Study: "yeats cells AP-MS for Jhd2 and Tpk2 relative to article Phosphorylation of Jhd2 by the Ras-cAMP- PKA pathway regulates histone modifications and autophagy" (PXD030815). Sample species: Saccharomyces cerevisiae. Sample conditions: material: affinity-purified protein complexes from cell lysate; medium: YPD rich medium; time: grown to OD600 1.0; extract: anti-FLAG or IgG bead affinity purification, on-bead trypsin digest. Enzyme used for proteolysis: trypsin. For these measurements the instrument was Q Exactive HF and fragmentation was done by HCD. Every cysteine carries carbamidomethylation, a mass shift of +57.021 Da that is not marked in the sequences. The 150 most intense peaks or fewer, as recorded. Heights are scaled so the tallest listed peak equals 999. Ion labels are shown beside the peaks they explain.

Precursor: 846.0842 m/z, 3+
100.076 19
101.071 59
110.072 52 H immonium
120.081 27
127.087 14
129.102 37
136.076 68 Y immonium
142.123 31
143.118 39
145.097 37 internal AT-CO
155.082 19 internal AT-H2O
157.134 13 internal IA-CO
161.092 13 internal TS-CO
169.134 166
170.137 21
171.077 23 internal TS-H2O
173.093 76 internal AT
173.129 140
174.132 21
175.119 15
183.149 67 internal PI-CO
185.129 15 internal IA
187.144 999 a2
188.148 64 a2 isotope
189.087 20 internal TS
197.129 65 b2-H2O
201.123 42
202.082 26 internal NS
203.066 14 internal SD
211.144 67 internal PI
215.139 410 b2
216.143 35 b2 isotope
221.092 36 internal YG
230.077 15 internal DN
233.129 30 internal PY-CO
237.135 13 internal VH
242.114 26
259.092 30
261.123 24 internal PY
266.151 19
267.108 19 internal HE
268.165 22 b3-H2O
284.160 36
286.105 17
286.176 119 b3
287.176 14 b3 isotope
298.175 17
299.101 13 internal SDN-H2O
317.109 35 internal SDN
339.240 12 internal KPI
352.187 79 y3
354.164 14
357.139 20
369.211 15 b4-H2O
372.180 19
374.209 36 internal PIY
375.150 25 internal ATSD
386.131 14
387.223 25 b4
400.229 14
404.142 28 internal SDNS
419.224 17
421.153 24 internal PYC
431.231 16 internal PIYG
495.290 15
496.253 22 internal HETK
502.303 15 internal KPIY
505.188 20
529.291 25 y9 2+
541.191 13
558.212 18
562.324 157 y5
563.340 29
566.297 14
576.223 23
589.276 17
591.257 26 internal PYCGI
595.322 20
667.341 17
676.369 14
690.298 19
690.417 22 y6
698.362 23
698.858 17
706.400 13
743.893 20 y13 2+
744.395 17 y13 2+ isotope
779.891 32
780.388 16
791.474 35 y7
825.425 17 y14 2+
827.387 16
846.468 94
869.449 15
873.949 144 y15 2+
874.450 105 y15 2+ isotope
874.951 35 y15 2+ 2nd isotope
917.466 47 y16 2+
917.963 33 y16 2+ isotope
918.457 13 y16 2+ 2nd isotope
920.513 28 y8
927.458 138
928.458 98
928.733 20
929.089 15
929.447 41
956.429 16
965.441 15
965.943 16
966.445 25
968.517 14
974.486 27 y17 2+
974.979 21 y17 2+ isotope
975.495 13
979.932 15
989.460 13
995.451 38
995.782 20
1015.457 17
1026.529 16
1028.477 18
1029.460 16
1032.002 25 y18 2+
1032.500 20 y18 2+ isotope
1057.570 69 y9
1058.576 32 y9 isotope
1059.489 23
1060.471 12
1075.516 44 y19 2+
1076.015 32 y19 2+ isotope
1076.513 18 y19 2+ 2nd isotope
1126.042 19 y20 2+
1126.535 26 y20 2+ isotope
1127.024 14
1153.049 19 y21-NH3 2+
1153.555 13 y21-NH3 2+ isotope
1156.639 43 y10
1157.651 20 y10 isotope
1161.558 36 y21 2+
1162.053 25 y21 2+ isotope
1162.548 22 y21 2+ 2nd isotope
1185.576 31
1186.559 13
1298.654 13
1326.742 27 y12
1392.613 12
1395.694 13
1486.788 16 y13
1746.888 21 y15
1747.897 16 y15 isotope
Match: TIATSDNSPYCGIVHETKPIYGI
Est. probability: 99%
Modified residues: only the fixed ones
Formula: C112H174N28O37S
Monoisotopic mass: 2535.2315 Da
Backbone bonds with an ion: 17 of 22
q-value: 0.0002
Protein: GMP synthase [glutamine-hydrolyzing] (GUA1, P38625)
Residues: 151-173
Protein's organism: Saccharomyces cerevisiae
Measured neutral mass: 2535.231 Da
Termini: one end was not made by the enzyme
Order taken from the database: T1-I2, G12-I13, P19-I20, Y21-I23